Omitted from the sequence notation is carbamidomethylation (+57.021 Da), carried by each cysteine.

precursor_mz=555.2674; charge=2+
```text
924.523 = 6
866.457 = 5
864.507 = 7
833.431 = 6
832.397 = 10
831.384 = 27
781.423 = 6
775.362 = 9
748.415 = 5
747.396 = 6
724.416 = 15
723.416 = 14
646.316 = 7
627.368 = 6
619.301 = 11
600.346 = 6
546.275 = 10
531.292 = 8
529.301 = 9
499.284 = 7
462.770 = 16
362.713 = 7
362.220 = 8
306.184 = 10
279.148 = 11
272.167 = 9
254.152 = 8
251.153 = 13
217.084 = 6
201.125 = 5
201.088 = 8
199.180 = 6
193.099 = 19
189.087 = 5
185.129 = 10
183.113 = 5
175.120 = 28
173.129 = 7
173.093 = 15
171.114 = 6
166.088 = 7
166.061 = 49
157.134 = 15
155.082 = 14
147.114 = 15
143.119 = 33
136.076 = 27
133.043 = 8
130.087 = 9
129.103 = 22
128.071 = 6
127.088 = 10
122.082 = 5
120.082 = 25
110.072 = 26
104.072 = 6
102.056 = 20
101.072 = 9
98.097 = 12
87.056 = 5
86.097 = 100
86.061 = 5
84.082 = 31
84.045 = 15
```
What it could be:
1. [Formyl]-HLPDGNICR 90%
Modified residues: formylation on the N-terminus | Chemical formula: C45H72N16O15S | Calculated mass: 1108.5084 Da | Precursor mass error: +10.7 ppm | Bonds covered: 4 of 8 | Neutral mass: 1108.520 Da | Order not shown by the fragments: P3-D4, G5-C8
Ions assigned:
```text
924.523 = 6 "?"
866.457 = 5 "?"
864.507 = 7 "?"
833.431 = 6 "?"
832.397 = 10 "?"
831.384 = 27 "y7"
781.423 = 6 "?"
775.362 = 9 "?"
748.415 = 5 "?"
747.396 = 6 "?"
724.416 = 15 "?"
723.416 = 14 "?"
646.316 = 7 "?"
627.368 = 6 "?"
619.301 = 11 "y5"
600.346 = 6 "?"
546.275 = 10 "?"
531.292 = 8 "?"
529.301 = 9 "?"
499.284 = 7 "?"
462.770 = 16 "?"
362.713 = 7 "?"
362.220 = 8 "?"
306.184 = 10 "?"
279.148 = 11 "b2"
272.167 = 9 "?"
254.152 = 8 "?"
251.153 = 13 "a2"
217.084 = 6 "?"
201.125 = 5 "?"
201.088 = 8 "?"
199.180 = 6 "?"
193.099 = 19 "?"
189.087 = 5 "?"
185.129 = 10 "?"
183.113 = 5 "?"
175.120 = 28 "y1"
173.129 = 7 "?"
173.093 = 15 "?"
171.114 = 6 "?"
166.088 = 7 "?"
166.061 = 49 "b1"
157.134 = 15 "?"
155.082 = 14 "?"
147.114 = 15 "?"
143.119 = 33 "?"
136.076 = 27 "?"
133.043 = 8 "immonium C(cam)"
130.087 = 9 "?"
129.103 = 22 "?"
128.071 = 6 "?"
127.088 = 10 "?"
122.082 = 5 "?"
120.082 = 25 "?"
110.072 = 26 "immonium H"
104.072 = 6 "?"
102.056 = 20 "?"
101.072 = 9 "?"
98.097 = 12 "?"
87.056 = 5 "immonium N"
86.097 = 100 "immonium L/I"
86.061 = 5 "?"
84.082 = 31 "?"
84.045 = 15 "?"
```

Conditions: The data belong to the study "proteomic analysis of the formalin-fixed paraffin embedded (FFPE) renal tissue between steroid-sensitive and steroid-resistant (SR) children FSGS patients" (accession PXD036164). The sample was obtained from Homo sapiens. Sample details: material: kidney biopsy, formalin-fixed paraffin-embedded; clinical group: focal segmental glomerulosclerosis (children). The proteins had been digested by trypsin. Mass spectrometer Q Exactive HF, fragmentation HCD.